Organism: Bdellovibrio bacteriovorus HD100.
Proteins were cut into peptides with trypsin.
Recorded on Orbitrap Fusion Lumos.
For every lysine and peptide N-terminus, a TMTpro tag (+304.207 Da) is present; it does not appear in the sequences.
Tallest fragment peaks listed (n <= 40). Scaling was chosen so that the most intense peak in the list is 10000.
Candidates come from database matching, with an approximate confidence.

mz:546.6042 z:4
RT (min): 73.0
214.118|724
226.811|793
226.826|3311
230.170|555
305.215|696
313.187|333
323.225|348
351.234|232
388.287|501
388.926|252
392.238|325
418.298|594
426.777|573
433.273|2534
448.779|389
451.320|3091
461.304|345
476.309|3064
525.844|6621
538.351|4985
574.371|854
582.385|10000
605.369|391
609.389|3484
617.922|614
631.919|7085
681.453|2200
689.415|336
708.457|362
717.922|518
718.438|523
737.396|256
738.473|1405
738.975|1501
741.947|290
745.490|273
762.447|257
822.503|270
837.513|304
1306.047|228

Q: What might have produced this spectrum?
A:
1) DKVVLVVNVASK	confident

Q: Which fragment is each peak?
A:
y1 451.32
y2 538.35
y3 609.39
y4 708.46
y5 822.50
b2(2+) 426.78
b3(2+) 476.31
b4(2+) 525.84
b5(2+) 582.39
b6(2+) 631.92
b7(2+) 681.45
b8(2+) 738.47
int VN 214.12
int VVN 313.19
cleaved tag 305.22
b8(2+) M+1 738.98

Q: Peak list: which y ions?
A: y1, y2, y3, y4 and y5.

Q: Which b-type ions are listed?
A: b2, b3, b4, b5, b6, b7 and b8.

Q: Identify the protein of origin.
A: Glutathione peroxidase (B9G79_15750, A0A1Z3NBU9), residues 25 to 36.